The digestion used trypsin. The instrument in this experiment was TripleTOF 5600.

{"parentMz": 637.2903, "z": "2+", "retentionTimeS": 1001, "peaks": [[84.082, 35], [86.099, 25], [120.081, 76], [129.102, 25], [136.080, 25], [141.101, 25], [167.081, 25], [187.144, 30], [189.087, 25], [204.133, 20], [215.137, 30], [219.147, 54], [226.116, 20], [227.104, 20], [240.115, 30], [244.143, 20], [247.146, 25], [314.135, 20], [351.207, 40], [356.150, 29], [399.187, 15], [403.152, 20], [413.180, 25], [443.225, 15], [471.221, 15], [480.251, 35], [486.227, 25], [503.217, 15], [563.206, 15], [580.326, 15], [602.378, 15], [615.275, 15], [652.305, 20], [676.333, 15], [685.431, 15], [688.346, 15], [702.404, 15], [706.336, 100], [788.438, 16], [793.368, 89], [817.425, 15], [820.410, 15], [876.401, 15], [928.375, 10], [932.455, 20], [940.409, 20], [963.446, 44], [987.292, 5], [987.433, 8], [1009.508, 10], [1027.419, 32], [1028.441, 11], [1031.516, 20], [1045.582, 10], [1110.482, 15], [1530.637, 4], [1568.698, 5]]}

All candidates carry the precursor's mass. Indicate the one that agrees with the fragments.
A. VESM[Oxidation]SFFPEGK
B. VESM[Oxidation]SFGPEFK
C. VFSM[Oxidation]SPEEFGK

It is C, VFSM[Oxidation]SPEEFGK. The counts of b and y ions that match are 1 for A, 0 for B and 7 for C.

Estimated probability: 99%
Assigned peaks: 84.082: imm. K-NH3; 120.081: imm. F; 129.102: y1-H2O; 204.133: y2; 219.147: a2; 247.146: b2; 314.135: internal SPE; 351.207: y3; 480.251: y4; 503.217: internal PEEF; 706.336: y6; 793.368: y7; 940.409: y8; 963.446: y9-CH4SO